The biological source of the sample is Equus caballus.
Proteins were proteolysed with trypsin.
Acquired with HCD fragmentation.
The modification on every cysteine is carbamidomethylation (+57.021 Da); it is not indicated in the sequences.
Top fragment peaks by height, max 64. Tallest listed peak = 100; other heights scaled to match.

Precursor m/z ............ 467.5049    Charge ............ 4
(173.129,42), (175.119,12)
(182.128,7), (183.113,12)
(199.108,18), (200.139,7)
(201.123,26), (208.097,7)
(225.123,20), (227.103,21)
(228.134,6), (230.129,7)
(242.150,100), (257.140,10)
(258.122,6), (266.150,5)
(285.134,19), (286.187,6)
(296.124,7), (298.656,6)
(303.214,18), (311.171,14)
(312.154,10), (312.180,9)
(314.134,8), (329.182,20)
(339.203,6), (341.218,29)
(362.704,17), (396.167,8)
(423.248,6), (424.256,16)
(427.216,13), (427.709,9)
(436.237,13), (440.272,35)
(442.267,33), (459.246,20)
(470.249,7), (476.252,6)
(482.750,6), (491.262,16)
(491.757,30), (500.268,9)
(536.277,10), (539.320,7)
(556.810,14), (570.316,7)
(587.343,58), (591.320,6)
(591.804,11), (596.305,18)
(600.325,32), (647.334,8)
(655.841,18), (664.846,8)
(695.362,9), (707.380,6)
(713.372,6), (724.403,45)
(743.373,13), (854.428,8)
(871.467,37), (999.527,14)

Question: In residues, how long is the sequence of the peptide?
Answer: 15 amino acid residues.

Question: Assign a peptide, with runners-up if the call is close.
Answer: IQVTPESLQFHFHRK
Est. probability: 0.99

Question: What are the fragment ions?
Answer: 173.129 int. VT-CO, 183.113 int. VT-H2O, 199.108 int. TP, 200.139 int. QV-CO, 201.123 int. VT, 225.123 b2-NH3, 227.103 int. PE, 228.134 int. QV, 242.150 b2, 257.140 int. FH-CO, 285.134 int. FH, 286.187 y2-NH3, 296.124 int. PES-H2O, 303.214 y2, 311.171 int. QVT-H2O, 314.134 int. PES, 329.182 int. QVT, 341.218 b3, 362.704 y5(2+), 423.248 y3-NH3, 424.256 b4-H2O, 427.216 int. VTPE, 436.237 y6(2+), 440.272 y3, 442.267 b4, 476.252 int. SLQF, 491.757 y7-NH3(2+), 500.268 y7(2+), 539.320 b5, 556.810 y8(2+), 570.316 y4-NH3, 587.343 y4, 591.320 y9-H2O(2+), 600.325 y9(2+), 655.841 y10-H2O(2+), 664.846 y10(2+), 707.380 y5-NH3, 713.372 y11(2+), 724.403 y5, 871.467 y6, 999.527 y7

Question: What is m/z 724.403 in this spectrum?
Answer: The signal at m/z 724.403 corresponds to y5, namely the last 5 residues (HFHRK), charge 1+.